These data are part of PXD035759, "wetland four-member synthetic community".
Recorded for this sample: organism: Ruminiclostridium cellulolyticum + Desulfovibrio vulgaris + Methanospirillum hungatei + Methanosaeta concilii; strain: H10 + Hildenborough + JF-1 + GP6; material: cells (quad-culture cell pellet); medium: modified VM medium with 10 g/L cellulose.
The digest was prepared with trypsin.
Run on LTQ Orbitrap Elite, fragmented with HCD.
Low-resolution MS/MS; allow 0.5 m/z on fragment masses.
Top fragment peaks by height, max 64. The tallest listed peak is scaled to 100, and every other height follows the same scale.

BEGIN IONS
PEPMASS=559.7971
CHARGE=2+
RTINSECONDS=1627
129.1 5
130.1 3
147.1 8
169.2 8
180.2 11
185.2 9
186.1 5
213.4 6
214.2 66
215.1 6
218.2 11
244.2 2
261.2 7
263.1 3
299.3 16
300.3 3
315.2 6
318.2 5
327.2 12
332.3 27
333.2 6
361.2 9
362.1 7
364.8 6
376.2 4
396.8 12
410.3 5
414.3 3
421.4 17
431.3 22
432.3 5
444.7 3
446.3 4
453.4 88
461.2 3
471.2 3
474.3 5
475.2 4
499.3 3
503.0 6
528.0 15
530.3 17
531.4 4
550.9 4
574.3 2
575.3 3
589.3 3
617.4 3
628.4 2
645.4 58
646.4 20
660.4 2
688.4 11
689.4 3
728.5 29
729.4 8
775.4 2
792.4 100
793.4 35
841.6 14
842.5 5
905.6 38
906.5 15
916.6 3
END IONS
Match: GGVIM[+15.9949]DVVNAK
Estimated confidence: 99%
Mods: oxidation on M5
Monoisotopic mass: 1117.5801 Da
Error: -0.4 ppm
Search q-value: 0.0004
Protein: Pyridoxal 5'-phosphate synthase subunit PdxS (pdxS, B8I363)
Location: 17-27
Stretches of unproven order: G1-V3
Annotated peaks: {"792.4": "y7", "453.4": "y8^2+", "214.2": "b3", "645.4": "y6", "905.6": "y8", "793.4": "y7 M+1", "332.3": "y3", "431.3": "y4", "646.4": "y6 M+1", "530.3": "y5", "299.3": "a4", "906.5": "y8 M+1", "327.2": "b4", "396.8": "y7^2+", "688.4": "b7", "218.2": "y2", "147.1": "y1", "315.2": "y3-NH3", "129.1": "y1-H2O", "474.3": "b5", "432.3": "y4 M+1", "446.3": "a5", "550.9": "prec-H2O^2+", "689.4": "b7 M+1", "414.3": "y4-NH3", "589.3": "b6", "775.4": "y7-NH3", "628.4": "y6-NH3", "660.4": "a7"}